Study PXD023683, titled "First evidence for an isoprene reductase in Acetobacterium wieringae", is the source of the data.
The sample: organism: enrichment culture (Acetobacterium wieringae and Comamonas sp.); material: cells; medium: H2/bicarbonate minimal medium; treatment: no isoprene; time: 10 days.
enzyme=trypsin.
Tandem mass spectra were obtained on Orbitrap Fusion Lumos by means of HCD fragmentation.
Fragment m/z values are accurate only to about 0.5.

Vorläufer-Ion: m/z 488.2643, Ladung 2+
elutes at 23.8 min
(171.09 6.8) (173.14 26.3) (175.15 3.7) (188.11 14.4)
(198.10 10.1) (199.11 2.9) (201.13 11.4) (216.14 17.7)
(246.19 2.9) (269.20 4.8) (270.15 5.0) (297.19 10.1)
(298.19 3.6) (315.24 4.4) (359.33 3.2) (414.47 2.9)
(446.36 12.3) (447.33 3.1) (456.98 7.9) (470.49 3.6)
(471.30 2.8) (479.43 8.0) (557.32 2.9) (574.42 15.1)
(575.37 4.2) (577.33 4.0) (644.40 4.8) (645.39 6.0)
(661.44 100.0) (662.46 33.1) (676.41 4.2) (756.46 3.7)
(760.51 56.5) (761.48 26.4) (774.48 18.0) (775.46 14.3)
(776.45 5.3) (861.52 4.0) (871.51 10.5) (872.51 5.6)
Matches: {"NTVSQSIAR": "99%"}
Elemental formula: C39H70N14O15
Calculated mass: 974.5145 Da
Matched intensity: 69%
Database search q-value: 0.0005
Order not shown by the fragments: none
Fragment assignments: {"175.15": "y1", "188.11": "a2", "198.10": "b2-H2O", "216.14": "b2", "246.19": "y2", "297.19": "b3-H2O", "315.24": "b3", "359.33": "y3", "446.36": "y4", "447.33": "y4 isotope", "479.43": "parent-H2O++", "557.32": "y5-NH3", "574.42": "y5", "575.37": "y5 isotope", "644.40": "y6-NH3", "661.44": "y6", "662.46": "y6 isotope", "760.51": "y7", "761.48": "y7 isotope", "861.52": "y8"}